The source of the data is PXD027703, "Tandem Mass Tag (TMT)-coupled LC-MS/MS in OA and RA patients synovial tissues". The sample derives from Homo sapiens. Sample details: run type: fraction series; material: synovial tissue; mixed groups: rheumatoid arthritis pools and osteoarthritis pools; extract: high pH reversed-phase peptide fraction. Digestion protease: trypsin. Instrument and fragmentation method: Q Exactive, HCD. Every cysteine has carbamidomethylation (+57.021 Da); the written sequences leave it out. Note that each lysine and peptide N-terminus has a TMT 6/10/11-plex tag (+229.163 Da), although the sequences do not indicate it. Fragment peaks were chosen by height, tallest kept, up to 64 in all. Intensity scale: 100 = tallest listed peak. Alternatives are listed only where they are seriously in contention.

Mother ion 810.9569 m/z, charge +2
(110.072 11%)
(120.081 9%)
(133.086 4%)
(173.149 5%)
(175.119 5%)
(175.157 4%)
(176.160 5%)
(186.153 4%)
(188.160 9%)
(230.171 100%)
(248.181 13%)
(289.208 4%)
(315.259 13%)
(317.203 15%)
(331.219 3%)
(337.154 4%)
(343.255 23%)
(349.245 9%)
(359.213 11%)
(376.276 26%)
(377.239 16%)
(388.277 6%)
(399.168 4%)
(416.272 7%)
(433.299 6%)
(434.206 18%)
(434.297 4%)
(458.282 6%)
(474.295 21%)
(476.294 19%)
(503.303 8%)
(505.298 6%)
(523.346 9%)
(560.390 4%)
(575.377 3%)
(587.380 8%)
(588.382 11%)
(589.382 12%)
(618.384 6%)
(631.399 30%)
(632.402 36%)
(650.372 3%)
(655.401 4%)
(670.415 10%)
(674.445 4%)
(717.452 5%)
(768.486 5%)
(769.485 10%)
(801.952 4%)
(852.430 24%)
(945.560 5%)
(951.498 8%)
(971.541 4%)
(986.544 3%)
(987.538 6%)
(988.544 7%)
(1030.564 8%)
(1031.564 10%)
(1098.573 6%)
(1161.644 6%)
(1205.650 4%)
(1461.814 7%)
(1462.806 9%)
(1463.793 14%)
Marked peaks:
376.276: y1 +K
523.346: y2 +F
670.415: y3 +F
769.485: y4 +V
971.541: y6 +SD
1205.650: y8 +SF
317.203: b1 +S
416.272: b2 +V
503.303: b3 +S
650.372: b4 +F
852.430: b6 +SD
951.498: b7 +V
1098.573: b8 +F
289.208: a1
388.277: a2
801.952: p-H2O++
120.081: immonium F
230.171: whole tag
Possible sequences:
1. SVSFSDVFFK (99%)
Mods: only the fixed ones; Monoisotopic mass: 1619.8965 Da; Precursor error: +1.7 ppm; Bond coverage: 8 of 9; From protein: NADH dehydrogenase [ubiquinone] 1 beta subcomplex subunit 3 (NDUFB3, O43676); Residues: 60-69; Protein's organism: Homo sapiens